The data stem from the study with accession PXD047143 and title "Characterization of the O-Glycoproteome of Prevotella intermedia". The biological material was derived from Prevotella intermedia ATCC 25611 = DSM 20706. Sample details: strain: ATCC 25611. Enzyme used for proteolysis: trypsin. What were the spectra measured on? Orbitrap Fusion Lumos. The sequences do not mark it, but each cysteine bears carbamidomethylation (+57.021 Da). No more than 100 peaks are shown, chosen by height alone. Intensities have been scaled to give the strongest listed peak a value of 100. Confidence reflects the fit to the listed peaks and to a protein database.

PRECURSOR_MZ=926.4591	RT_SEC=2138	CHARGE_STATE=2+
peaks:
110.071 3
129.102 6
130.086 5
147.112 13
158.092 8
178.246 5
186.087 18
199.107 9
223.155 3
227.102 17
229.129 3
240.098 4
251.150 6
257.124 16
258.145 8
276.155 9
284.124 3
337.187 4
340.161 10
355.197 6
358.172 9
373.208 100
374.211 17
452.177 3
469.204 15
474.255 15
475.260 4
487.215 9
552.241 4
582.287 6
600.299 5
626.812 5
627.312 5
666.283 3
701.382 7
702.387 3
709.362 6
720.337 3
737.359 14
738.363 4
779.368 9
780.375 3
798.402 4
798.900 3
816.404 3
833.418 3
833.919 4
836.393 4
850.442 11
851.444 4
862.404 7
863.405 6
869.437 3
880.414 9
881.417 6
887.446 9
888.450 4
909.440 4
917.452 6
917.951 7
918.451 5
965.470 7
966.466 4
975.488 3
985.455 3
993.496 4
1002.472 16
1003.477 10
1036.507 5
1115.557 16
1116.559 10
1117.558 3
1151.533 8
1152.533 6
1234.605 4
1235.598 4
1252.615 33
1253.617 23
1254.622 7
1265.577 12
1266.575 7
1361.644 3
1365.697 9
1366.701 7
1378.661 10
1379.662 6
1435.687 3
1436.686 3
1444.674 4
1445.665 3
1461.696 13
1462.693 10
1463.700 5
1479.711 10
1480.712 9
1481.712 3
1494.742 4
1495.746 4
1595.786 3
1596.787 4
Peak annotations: 147.112 y1+ +K, 276.155 y2+ +E, 373.208 y3+ +P, 474.255 y4+ +T, 701.382 y6+ +NL, 816.404 y7+ +D, 887.446 y8+ +A, 1002.472 y9+ +D, 1115.557 y10+ +L, 1252.615 y11+ +H, 626.812 y11++, 1365.697 y12+ +I, 1494.742 y13+ +Q[Deamidated], 1595.786 y14+ +T, 798.402 y14++, 833.919 y15++ +A, 869.437 y16++ +A, 186.087 b2+ +NA, 257.124 b3+ +A, 358.172 b4+ +T, 487.215 b5+ +Q[Deamidated], 600.299 b6+ +I, 737.359 b7+ +H, 850.442 b8+ +L, 965.470 b9+ +D, 1036.507 b10+ +A, 1151.533 b11+ +D, 1265.577 b12+ +N, 1378.661 b13+ +L, 1479.711 b14+ +T, 129.102 y1-H2O+, 130.086 y1-NH3+, 258.145 y2-H2O+, 355.197 y3-H2O+, 985.455 y9-NH3+, 1234.605 y11-H2O+, 240.098 b3-NH3+, 340.161 b4-H2O+, 469.204 b5-H2O+, 582.287 b6-H2O+, 720.337 b7-NH3+, 833.418 b8-NH3+, 1361.644 b13-NH3+, 1461.696 b14-H2O+, 158.092 a2+, 229.129 a3+, 709.362 a7+, 917.452 precursor-H2O++, 917.951 precursor-NH3++, 199.107 internal-TP, 223.155 internal-IH-CO, 227.102 internal-PE, 251.150 internal-IH, 110.071 H immonium, 374.211 y3+ isotope, 475.260 y4+ isotope, 627.312 y11++ isotope, 702.387 y6+ isotope, 738.363 b7+ isotope, 798.900 y14++ isotope, 851.444 b8+ isotope, 888.450 y8+ isotope, 918.451 precursor-NH3++ isotope, 966.466 b9+ isotope, 1003.477 y9+ isotope, 1116.559 y10+ isotope, 1117.558 y10+ 2nd isotope, 1152.533 b11+ isotope, 1235.598 y11-H2O+ isotope, 1253.617 y11+ isotope, 1254.622 y11+ 2nd isotope, 1266.575 b12+ isotope, 1366.701 y12+ isotope, 1379.662 b13+ isotope, 1462.693 b14-H2O+ isotope, 1463.700 b14-H2O+ 2nd isotope, 1480.712 b14+ isotope, 1481.712 b14+ 2nd isotope, 1495.746 y13+ isotope, 1596.787 y14+ isotope
Leading candidate: NAATQ[Deamidated]IHLDADNLTPEK
Conf.: near certain
Other contenders: n/a
Mods: deamidation on Q5
Calculated monoisotopic mass: 1850.9010 Da
Mass error: +1.4 ppm
Bond coverage: 16 of 16
Neutral mass: 1850.904 Da